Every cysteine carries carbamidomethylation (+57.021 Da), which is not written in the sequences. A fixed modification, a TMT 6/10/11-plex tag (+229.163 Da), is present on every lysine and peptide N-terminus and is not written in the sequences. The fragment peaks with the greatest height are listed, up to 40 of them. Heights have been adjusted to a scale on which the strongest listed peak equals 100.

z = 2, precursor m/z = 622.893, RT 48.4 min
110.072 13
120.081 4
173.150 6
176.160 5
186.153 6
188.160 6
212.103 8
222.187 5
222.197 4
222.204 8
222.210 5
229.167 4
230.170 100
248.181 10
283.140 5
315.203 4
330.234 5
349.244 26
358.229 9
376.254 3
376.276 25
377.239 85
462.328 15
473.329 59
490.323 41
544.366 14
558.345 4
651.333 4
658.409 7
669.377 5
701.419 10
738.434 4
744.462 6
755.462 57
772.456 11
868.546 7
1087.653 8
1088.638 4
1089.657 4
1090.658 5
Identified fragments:
- imm. F, 120.081
- internal PN, 212.103
- cleaved tag, 230.170
- internal PNA, 283.140
- a1, 349.244
- y1, 376.276
- b1, 377.239
- a2, 462.328
- y2, 473.329
- b2, 490.323
- y3, 544.366
- y4, 658.409
- b4, 701.419
- y5-NH3, 738.434
- a5, 744.462
- y5, 755.462
- b5, 772.456
- y6, 868.546
Plausible peptides:
1. FLPNAPK (99%)
Species: Mus musculus
Observed mass: 1243.771 Da
Order not shown by the fragments: none

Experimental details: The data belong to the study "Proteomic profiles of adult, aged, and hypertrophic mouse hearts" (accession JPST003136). The origin of the sample is Mus musculus. The sample: strain: C57BL/6J; material: heart left ventricle. Digested with trypsin. Mass spectrometer Q Exactive, fragmentation HCD.